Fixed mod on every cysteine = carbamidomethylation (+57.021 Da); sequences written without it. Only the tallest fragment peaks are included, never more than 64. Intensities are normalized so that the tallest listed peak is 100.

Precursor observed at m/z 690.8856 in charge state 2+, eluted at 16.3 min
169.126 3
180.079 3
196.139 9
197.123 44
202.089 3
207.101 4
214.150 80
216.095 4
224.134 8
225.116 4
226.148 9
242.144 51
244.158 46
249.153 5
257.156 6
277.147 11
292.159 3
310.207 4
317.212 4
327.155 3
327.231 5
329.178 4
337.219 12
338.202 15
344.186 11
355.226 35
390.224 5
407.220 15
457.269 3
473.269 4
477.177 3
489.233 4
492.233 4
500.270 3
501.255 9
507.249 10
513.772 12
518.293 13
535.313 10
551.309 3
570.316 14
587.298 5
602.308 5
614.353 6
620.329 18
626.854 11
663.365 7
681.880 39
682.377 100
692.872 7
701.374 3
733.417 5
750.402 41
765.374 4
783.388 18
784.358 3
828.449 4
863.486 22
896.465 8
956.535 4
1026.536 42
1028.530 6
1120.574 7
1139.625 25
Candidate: QLIYLSQKYPK 0.99
Molecular formula: C66H105N15O17
Monoisotopic mass: 1379.7813 Da
Backbone bonds with an ion: 9 of 10
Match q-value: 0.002
Precursor neutral mass: 1379.757 Da
Residues whose order the peaks leave open: P10-K11
Peak identities:
| m/z | ion |
|---|---|
| 214.150 | a2+ |
| 216.095 | internal SQ |
| 224.134 | b2-H2O+ |
| 225.116 | b2-NH3+ |
| 226.148 | y2-H2O+ |
| 242.144 | b2+ |
| 244.158 | y2+ |
| 249.153 | internal IY-CO |
| 257.156 | internal QK |
| 277.147 | internal IY |
| 292.159 | internal KY |
| 327.231 | a3+ |
| 329.178 | internal LSQ |
| 337.219 | b3-H2O+ |
| 338.202 | b3-NH3+ |
| 344.186 | internal SQK |
| 355.226 | b3+ |
| 390.224 | internal LIY |
| 407.220 | y3+ |
| 457.269 | internal LSQK |
| 492.233 | internal YLSQ |
| 500.270 | b4-H2O+ |
| 501.255 | b4-NH3+ |
| 507.249 | internal SQKY |
| 513.772 | y8++ |
| 518.293 | b4+ |
| 535.313 | y4+ |
| 570.316 | y9++ |
| 614.353 | b5-NH3+ |
| 626.854 | y10++ |
| 663.365 | y5+ |
| 681.880 | parent-H2O++ |
| 682.377 | parent-NH3++ |
| 701.374 | b6-NH3+ |
| 750.402 | y6+ |
| 828.449 | b7-H2O+ |
| 863.486 | y7+ |
| 956.535 | b8-H2O+ |
| 1026.536 | y8+ |
| 1120.574 | b9-NH3+ |
| 1139.625 | y9+ |

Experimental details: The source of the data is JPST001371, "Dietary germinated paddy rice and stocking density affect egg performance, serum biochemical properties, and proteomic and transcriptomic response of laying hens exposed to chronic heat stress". The sample material stems from Gallus gallus. Laying hens under chronic cyclic heat stress were raised at low or high stocking density and fed diets with 0, 74 or 148 g/kg germinated paddy rice in a 2 × 3 factorial design. Serum was sampled at 0, 7 and 14 weeks and analysed by shotgun proteomics to find proteins responding to density and diet. Experimental condition: strain: Hy-line Brown; material: serum; heat stress: chronic cyclic 27-35 °C; method: nanoLC-MS/MS Q-TOF positive mode. Peptides were produced with trypsin as the protease.